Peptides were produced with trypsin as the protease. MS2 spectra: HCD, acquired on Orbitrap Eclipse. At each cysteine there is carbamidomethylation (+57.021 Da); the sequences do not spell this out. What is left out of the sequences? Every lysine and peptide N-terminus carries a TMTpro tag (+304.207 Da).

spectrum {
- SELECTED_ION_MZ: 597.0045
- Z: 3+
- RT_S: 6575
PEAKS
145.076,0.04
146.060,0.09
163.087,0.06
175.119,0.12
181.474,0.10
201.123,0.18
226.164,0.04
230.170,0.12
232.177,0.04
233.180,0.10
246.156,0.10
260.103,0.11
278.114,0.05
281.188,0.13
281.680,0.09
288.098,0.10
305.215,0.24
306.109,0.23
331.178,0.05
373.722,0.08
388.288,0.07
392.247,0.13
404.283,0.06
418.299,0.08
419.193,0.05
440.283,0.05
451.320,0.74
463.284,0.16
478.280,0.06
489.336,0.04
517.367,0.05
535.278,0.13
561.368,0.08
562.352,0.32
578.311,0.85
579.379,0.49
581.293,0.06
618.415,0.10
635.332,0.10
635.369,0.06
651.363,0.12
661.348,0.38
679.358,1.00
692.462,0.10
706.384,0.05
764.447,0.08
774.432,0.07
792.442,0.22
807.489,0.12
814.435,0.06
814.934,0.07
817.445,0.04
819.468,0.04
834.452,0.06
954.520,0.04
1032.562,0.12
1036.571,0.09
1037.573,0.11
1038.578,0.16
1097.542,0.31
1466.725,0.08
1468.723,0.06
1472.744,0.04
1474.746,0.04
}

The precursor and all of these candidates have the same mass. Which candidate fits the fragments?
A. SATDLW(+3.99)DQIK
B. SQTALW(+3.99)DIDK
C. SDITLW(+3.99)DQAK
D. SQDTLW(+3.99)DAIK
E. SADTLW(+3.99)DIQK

E: SADTLW(+3.99)DIQK. Tally of matched b and y ions: 9 for A, 3 for B, 3 for C, 4 for D and 11 for E.

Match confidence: very likely
Interpreted peaks: {"226.164": "y1(2+)", "278.114": "W(+3.99)D-28 internal", "281.680": "y2-17(2+)", "305.215": "whole tag", "306.109": "W(+3.99)D internal", "392.247": "b1", "419.193": "LW(+3.99)D internal", "451.320": "y1", "463.284": "b2", "561.368": "y2-18", "562.352": "y2-17", "578.311": "b3", "579.379": "y2", "651.363": "a4", "661.348": "b4-18", "679.358": "b4", "692.462": "y3", "764.447": "a5", "774.432": "b5-18", "792.442": "b5", "807.489": "y4", "1097.542": "b7"}